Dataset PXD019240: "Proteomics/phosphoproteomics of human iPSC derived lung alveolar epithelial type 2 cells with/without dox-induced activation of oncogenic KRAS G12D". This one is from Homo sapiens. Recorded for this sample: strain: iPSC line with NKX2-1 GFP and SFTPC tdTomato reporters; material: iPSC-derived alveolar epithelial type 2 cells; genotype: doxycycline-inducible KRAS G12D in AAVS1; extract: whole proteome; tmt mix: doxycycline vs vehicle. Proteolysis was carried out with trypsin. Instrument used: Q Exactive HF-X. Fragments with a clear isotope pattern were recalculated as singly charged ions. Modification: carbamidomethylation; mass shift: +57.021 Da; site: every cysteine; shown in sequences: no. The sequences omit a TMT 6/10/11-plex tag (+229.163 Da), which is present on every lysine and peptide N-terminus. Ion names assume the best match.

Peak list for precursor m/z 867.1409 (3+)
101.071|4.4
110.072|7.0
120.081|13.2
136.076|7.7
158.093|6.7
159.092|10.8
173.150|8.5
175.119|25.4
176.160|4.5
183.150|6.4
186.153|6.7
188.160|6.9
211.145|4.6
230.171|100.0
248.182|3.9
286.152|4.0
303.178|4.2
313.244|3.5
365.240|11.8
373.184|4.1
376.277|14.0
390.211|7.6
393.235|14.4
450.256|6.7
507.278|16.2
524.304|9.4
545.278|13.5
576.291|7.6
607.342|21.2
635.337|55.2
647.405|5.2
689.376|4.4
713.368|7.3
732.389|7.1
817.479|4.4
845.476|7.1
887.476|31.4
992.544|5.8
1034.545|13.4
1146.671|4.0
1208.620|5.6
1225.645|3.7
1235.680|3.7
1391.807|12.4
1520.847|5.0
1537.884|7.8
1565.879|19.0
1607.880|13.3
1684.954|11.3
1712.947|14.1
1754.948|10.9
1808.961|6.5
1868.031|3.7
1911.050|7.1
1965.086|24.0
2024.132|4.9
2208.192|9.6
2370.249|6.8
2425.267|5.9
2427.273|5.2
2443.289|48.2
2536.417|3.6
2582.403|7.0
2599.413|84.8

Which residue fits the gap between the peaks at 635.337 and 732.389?
The interval measures 97.052 and matches proline (P), residue mass 97.053.

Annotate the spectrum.
y(1) 175.119 | y(3) 303.178 | y(4) 390.211 | y(5) 576.291 | y(6) 689.376 | y(8) 887.476 | y(9) 1034.545 | y(10) 1391.807 | y(11) 1520.847 | y(12) 1607.880 | y(13) 1754.948 | y(14) 1868.031 | y(15) 1965.086 | b(1) 393.235 | b(2) 450.256 | b(3) 507.278 | b(4) 635.337 | b(5) 732.389 | b(6) 845.476 | b(7) 992.544 | b(9) 1208.620 | b(10) 1565.879 | b(11) 1712.947 | b(13) 1911.050 | b(14) 2024.132 | y(1)-NH3 158.093 | y(3)-NH3 286.152 | y(4)-NH3 373.184 | a(1) 365.240 | a(4) 607.342 | a(6) 817.479 | a(10) 1537.884 | a(11) 1684.954 | parent 2599.413 | internal-PL-CO 183.150 | internal-PL 211.145 | immonium Q 101.071 | immonium F 120.081 | immonium Y 136.076 | immonium W 159.092 | tag ion 230.171

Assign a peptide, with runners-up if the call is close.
{"YGGQPLFSEKFPTLWSGAR": "secure"}

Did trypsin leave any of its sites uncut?
1 skipped, after K10.

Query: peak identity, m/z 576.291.
The peak at m/z 576.291 is the ion y(5), which here means the last 5 residues (WSGAR), charge 1+.